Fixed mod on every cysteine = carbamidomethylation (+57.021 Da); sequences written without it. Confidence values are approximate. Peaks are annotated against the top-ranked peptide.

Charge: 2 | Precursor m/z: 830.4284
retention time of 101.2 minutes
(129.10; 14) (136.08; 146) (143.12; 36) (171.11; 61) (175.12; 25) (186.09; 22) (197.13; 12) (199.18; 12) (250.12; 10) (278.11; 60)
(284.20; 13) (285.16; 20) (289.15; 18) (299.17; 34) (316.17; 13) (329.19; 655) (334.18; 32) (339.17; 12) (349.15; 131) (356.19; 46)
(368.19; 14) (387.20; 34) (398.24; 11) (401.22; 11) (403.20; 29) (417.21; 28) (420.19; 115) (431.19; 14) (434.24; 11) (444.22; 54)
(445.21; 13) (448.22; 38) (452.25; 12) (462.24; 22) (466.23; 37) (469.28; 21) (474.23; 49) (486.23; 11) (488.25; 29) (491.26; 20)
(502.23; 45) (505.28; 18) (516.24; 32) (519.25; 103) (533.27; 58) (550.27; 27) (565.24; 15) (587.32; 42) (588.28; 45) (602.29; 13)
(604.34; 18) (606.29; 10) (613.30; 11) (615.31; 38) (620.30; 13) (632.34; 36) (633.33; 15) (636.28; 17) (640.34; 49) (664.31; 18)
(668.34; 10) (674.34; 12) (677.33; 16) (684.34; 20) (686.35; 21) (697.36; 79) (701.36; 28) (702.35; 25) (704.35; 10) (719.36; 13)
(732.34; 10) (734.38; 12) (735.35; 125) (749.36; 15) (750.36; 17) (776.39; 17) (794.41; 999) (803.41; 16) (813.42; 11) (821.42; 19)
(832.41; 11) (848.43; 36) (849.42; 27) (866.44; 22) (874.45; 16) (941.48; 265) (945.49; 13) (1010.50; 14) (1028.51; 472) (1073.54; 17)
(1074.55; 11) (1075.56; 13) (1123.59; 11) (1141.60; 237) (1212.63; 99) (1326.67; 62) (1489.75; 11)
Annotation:
* 175.12 = y1
* 329.19 = y3
* 444.22 = y4
* 640.34 = y6
* 697.36 = y7
* 794.41 = y8
* 941.48 = y9
* 1028.51 = y10
* 1141.60 = y11
* 1212.63 = y12
* 1326.67 = y13
* 1489.75 = y14
* 171.11 = b2
* 334.18 = b3
* 448.22 = b4
* 519.25 = b5
* 632.34 = b6
* 866.44 = b8
* 462.24 = y9-18^2
* 1010.50 = y10-18
* 1123.59 = y11-18
* 316.17 = b3-18
* 431.19 = b4-17
* 502.23 = b5-17
* 615.31 = b6-17
* 701.36 = b7-18
* 848.43 = b8-18
* 143.12 = a2
* 491.26 = a5
* 604.34 = a6
* 821.42 = prec-18^2
* 186.09 = int(NA)
* 197.13 = int(PV)
* 250.12 = int(YN-28)
* 278.11 = int(YN)
* 299.17 = int(NAL)
* 349.15 = int(AYN)
* 420.19 = int(AYNA)
* 466.23 = int(PGPVD)
* 136.08 = imm(Y)
Candidate peptides:
#1 VAYNALSFPGPVDPGR (high, 99%)
Chemical formula: C76H114N20O22; Precursor error: +0.4 ppm; Intensity explained: 78%; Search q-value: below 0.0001; Measured neutral mass: 1658.842 Da; Residues whose order the peaks leave open: V1-A2, P11-V12, P14-G15

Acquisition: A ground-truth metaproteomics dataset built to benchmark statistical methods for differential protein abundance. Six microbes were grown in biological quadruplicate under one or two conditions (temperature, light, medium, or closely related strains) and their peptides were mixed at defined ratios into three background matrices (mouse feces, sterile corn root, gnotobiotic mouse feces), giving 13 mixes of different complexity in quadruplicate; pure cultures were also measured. Digestion of the proteins employed trypsin. MS instrument: Orbitrap Exploris 480 | fragmentation: HCD.